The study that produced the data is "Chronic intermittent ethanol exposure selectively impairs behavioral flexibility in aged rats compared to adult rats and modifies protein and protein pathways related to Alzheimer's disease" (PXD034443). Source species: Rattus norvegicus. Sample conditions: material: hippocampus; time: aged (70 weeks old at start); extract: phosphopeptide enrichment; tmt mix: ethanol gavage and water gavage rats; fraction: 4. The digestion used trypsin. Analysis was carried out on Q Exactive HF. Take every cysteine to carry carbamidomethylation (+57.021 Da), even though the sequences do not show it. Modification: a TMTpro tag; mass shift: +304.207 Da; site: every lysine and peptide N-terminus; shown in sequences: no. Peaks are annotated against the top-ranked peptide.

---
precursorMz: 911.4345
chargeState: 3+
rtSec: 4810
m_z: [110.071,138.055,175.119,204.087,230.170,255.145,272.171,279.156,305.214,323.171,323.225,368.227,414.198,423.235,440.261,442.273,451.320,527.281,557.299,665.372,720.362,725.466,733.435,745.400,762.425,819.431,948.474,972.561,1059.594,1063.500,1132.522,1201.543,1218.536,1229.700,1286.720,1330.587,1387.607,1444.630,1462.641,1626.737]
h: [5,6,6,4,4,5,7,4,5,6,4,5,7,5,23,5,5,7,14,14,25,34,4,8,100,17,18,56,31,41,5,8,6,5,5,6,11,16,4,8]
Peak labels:
- immonium H, 110.071
- y1, 175.119
- b2(2+), 279.156
- tag ion, 305.214
- int. PPQ, 323.171
- y4-NH3, 423.235
- y4, 440.261
- b1, 442.273
- b2, 557.299
- y6, 665.372
- b3, 720.362
- y7-NH3, 745.400
- y7, 762.425
- b4, 819.431
- b5, 948.474
- y9, 972.561
- y10, 1059.594
- b6, 1063.500
- b7-H2O, 1132.522
- y12, 1229.700
- y13, 1286.720
- b11-H3PO4, 1462.641
Suggested sequence: HDYVEDSS[Phospho]EGGLSPLPPQPPAR
Probability correct: 60%
Close rivals: HDYVEDS[Phospho]SEGGLSPLPPQPPAR [35%]
These differ only in where the modification sits.
From protein: Protein bassoon (Bsn, O88778)